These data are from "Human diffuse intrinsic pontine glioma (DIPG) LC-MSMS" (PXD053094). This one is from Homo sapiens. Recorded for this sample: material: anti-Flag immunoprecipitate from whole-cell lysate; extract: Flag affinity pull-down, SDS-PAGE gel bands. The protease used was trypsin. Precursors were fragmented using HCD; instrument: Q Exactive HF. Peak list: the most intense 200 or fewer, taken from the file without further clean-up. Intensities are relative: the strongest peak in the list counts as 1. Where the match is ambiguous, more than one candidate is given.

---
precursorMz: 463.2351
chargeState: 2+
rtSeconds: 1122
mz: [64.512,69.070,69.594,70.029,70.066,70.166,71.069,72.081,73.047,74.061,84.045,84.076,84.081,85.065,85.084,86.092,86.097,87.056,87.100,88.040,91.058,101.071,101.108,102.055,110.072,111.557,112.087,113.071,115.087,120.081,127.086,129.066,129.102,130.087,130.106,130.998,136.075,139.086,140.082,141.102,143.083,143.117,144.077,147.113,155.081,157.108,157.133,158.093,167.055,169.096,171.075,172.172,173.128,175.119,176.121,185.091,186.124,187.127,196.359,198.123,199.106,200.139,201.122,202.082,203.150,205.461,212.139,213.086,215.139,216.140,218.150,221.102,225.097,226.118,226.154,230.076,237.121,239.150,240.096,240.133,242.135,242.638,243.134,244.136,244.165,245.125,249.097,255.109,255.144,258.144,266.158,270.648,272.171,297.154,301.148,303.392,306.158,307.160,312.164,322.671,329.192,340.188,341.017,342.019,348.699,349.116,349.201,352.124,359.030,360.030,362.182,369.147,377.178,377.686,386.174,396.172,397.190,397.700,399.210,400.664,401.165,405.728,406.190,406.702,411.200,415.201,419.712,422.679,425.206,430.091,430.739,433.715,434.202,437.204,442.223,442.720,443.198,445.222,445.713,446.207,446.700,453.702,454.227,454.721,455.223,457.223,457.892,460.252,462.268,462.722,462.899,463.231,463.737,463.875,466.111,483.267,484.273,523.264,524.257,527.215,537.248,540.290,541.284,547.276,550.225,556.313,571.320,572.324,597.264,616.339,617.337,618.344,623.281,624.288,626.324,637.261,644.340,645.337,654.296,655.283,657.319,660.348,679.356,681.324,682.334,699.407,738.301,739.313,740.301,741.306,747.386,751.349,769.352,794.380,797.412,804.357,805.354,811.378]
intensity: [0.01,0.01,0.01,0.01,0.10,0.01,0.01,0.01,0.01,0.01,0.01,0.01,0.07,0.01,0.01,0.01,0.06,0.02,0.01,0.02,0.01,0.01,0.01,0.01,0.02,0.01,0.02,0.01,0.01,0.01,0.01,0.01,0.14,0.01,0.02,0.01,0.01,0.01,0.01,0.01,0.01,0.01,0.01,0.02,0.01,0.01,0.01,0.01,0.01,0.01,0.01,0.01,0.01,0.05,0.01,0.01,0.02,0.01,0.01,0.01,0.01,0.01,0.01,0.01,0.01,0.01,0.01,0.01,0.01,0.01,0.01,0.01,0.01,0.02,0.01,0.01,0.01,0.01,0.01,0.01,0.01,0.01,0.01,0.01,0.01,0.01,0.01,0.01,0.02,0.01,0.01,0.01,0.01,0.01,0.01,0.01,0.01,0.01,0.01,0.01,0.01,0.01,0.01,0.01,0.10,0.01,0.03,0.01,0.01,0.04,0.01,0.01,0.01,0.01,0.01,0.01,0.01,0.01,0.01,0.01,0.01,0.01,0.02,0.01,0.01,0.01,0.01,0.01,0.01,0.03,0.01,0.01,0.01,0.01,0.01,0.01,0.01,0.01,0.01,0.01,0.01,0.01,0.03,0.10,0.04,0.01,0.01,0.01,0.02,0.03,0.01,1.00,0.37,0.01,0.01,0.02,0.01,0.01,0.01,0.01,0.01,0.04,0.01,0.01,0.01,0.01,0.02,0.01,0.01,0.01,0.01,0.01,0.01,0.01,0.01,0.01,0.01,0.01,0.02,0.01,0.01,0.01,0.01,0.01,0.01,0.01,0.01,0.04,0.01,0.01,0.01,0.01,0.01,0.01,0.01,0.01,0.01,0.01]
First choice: NDRGPGGPR (confidence 99%)
Mods: none
Chemical formula: C36H60N16O13
Calculated monoisotopic mass: 924.4526 Da
Cleavages seen: 6 of 8
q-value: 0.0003
Neutral mass: 924.456 Da
Stretches of unproven order: N1-D2, P5-G6
Assignments: 463.231 = prec(2+); 463.737 = prec(2+) iso1; 70.066 = imm(P); 348.699 = y7(2+); 454.721 = prec-NH3(2+); 175.119 = y1; 540.290 = y6; 455.223 = prec-NH3(2+) iso1; 349.201 = y7(2+) iso1; 454.227 = prec-H2O(2+); 654.296 = b7; 88.040 = imm(D); 483.267 = y5; 112.087 = imm(R-NH3); 255.144 = y2-NH3; 87.056 = a1; 158.093 = y1-NH3; 386.174 = b3; 272.171 = y2; 230.076 = b2; 312.164 = y3-NH3; 597.264 = b6; 397.700 = y8-NH3(2+); 751.349 = b8; 679.356 = y7-NH3; 794.380 = y8-NH3; 637.261 = b7-NH3; 202.082 = a2; 443.198 = b4; 329.192 = y3; 71.069 = imm(P) iso1; 176.121 = y1 iso1; 484.273 = y5 iso1; 157.108 = y1-H2O; 340.188 = y7-NH3(2+); 523.264 = y6-NH3; 242.135 = y5(2+); 369.147 = b3-NH3; 270.648 = y6(2+)